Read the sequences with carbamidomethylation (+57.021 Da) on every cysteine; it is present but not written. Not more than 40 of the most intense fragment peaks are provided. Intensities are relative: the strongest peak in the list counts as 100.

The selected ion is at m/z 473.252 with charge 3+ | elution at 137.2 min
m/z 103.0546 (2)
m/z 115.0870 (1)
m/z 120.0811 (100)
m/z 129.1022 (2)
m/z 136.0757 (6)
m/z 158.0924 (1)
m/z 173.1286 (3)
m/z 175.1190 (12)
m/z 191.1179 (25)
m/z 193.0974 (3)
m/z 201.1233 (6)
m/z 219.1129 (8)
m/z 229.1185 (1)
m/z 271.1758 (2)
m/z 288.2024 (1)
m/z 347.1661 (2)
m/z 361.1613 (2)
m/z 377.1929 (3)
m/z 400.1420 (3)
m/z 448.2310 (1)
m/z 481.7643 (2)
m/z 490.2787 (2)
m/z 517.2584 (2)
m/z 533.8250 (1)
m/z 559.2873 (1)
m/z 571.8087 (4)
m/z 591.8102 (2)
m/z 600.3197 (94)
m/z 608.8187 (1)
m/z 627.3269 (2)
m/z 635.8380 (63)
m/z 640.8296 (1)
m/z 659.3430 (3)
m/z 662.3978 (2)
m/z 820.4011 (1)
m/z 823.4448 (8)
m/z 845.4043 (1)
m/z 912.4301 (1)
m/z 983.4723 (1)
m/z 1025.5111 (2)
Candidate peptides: {"FAGYRPQFYIR": "99%"}
PTMs: none
Formula: C69H96N18O15
Backbone bonds with an ion: 7 of 10
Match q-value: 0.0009
Observed mass: 1416.734 Da
Cleavage: one end was not made by the enzyme
Stretches of unproven order: P6-Y9
Peak identities:
- y1 +R, 175.1190
- y2 +I, 288.2024
- y6, 823.4448
- y7++ +R, 490.2787
- y8++ +Y, 571.8087
- y9++ +G, 600.3197
- y10++ +A, 635.8380
- b2 +FA, 219.1129
- y1-NH3, 158.0924
- y2-NH3, 271.1758
- y7-NH3++, 481.7643
- y9-NH3++, 591.8102
- y10-NH3++, 627.3269
- a2, 191.1179
- int(GYR), 377.1929
- int(AGYR), 448.2310
- immonium F, 120.0811
- immonium Y, 136.0757

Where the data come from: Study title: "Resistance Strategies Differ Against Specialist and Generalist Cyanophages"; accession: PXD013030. Experimental condition: organism: Synechococcus; treatment: cyanophage infection. enzyme=trypsin. Recorded with HCD fragmentation (instrument: Q Exactive).